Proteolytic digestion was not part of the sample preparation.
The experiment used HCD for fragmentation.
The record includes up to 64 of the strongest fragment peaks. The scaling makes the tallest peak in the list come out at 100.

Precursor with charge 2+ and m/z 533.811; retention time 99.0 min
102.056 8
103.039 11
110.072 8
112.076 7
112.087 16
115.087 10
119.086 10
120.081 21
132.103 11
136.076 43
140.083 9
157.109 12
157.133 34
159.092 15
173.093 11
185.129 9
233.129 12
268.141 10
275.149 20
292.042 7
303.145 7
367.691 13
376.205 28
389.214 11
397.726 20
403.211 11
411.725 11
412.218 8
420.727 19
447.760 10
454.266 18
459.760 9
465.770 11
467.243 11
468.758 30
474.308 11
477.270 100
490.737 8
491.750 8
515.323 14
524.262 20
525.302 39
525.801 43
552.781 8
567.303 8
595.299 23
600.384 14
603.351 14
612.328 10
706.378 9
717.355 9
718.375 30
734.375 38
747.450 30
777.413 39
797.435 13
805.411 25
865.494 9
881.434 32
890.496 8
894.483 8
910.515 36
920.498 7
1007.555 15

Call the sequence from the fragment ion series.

The precursor's neutral mass is 1065.607 Da, given m/z 533.811 and charge 2+.

Start at 19.018 (water plus a proton) and follow the y series from the C-terminus:
y1 132.103: +113.085 = L/I
y 600.384: +468.281 = an unassigned stretch
y 747.450: +147.066 = F
y 910.515: +163.065 = Y
Remainder from the last y ion to MH+: 156.10 = R

b ions: N-terminus first, starting mass one proton (1.007):
b 467.243: +466.236 = an unassigned stretch
b 524.262: +57.019 = G
b 595.299: +71.037 = A

Across the two ladders, b 595.299 to the complement of y 132.103: 340.22 = an unassigned stretch

Combined: RYFGA<gap 340.22>L. These steps give only the mass of each gap. L is written for L/I.

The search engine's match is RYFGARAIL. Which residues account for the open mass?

340.22 = RAI (calculated 340.222)
Calculated mass 1065.608 Da; observed 1065.607 Da.

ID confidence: 0.99
Interpreted peaks: 112.087 [imm. R-NH3] | 120.081 [imm. F] | 132.103 [y1] | 136.076 [imm. Y] | 303.145 [b2-NH3] | 367.691 [b6-NH3++] | 376.205 [b6++] | 403.211 [b7-NH3++] | 411.725 [b7++] | 467.243 [b3] | 524.262 [b4] | 525.302 [prec-NH3++] | 525.801 [prec-NH3++ isotope] | 567.303 [a5] | 595.299 [b5] | 600.384 [y6] | 734.375 [b6-NH3] | 747.450 [y7] | 805.411 [b7-NH3] | 910.515 [y8]